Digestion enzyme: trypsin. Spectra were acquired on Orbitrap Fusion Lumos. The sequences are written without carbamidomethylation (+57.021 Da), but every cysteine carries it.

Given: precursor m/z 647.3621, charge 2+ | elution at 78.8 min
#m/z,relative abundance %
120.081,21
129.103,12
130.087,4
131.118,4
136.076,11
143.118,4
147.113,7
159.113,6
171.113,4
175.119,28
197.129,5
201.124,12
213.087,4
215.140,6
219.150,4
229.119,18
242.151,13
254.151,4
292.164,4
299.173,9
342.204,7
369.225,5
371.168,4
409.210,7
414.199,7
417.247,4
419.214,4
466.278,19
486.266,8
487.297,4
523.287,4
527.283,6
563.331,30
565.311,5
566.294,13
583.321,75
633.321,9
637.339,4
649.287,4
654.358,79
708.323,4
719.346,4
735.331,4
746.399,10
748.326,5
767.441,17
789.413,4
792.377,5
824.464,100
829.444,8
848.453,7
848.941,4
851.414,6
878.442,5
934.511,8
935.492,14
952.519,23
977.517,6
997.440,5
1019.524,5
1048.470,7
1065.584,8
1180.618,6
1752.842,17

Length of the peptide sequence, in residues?
12 residues long.

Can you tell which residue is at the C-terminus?
R, arginine.

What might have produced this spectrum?
LDLQGIAPPVDR
P(correct): 0.99
Also possible: none in contention

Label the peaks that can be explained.
y1 175.119
y4 486.266
y5 583.321
y6 654.358
y7 767.441
y8 824.464
y9 952.519
b2 229.119
b3 342.204
b5 527.283
y5-H2O 565.311
y5-NH3 566.294
y6-NH3 637.339
y9-H2O 934.511
y9-NH3 935.492
a2 201.124
int GI-CO 143.118
int GI 171.113
int PV 197.129
int LQ 242.151
int LQG 299.173
int PPVD 409.210
int DLQG 414.199

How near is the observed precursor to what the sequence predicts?
m/z calculated: 647.3617. Resulting error: +0.6 ppm.

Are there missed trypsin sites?
Zero.

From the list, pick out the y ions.
y1, y4, y5, y6, y7, y8 and y9.

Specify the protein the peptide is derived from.
Angiotensin-converting enzyme (g.26553, A0A1B6GRK3, Cuerna arida), residues 84 to 95.